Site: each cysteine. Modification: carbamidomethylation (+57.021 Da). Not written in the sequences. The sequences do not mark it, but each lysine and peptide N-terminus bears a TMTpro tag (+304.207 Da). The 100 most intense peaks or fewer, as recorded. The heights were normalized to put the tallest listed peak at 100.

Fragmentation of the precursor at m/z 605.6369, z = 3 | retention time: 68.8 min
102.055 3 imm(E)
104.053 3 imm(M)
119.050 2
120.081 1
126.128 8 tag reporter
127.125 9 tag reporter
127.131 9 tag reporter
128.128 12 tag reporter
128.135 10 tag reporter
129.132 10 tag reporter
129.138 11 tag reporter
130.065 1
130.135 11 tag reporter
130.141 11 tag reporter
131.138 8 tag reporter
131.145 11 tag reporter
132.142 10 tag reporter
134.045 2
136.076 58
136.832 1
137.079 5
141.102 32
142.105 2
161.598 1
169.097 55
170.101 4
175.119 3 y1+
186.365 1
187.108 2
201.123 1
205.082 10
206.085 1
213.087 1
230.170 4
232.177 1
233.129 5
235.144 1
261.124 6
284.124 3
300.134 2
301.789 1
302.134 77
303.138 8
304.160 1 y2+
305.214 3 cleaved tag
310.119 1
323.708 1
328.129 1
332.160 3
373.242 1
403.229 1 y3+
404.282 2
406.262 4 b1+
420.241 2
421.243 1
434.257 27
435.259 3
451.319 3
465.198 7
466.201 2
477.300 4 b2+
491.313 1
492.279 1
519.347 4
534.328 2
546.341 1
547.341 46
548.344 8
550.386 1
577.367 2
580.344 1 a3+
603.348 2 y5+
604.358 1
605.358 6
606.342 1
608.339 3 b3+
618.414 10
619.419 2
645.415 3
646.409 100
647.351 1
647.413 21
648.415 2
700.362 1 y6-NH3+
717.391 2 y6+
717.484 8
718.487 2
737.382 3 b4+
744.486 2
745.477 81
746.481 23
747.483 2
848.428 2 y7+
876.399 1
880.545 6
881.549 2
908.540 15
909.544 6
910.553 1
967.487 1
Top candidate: TAMETEMNSIVER, probable
Mods: only the fixed ones; Share of listed intensity explained: 18%; Backbone bonds with an ion: 10 of 12; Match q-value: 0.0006; Precursor neutral mass: 1813.889 Da

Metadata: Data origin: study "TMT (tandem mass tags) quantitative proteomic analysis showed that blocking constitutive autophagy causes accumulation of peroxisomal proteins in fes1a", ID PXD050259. Species sampled: Arabidopsis thaliana. Sample details: material: seedlings; medium: MS solid medium. Protein cleavage by trypsin. Instrument: Q Exactive HF; fragmentation: HCD.